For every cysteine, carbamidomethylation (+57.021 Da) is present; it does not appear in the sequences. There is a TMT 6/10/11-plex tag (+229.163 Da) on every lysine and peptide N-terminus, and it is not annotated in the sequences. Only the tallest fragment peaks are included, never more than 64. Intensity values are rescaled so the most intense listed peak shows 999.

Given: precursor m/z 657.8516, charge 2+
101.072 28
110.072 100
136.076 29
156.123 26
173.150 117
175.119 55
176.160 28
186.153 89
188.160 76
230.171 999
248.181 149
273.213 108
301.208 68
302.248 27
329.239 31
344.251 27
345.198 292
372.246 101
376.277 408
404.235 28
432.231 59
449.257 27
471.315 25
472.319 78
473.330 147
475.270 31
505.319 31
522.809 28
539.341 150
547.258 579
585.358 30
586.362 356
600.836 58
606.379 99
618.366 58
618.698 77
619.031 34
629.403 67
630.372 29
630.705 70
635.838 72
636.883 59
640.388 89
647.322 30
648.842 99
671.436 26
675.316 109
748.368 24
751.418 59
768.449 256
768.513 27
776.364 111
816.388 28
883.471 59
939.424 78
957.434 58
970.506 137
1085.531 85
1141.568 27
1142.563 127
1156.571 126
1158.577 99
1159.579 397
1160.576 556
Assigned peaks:
imm Q 101.072
imm Y 136.076
whole tag 230.171
b1 345.198
y1 376.277
a2 404.235
b2 432.231
y2 539.341
b3 547.258
y3 640.388
a4 647.322
precursor-H2O^2+ 648.842
b4 675.316
a5 748.368
y4-NH3 751.418
y4 768.449
b5 776.364
y5 883.471
b6 939.424
y6 970.506
Interpretation: DSDQTYK
Certainty: secure, 99%
Modifications: only the fixed ones
Monoisotopic mass: 1313.6869 Da
Precursor mass error: +1.3 ppm
Matched intensity: 48%
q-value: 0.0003

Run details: Digestion protease: trypsin. Acquisition details: instrument Q Exactive, fragmentation HCD.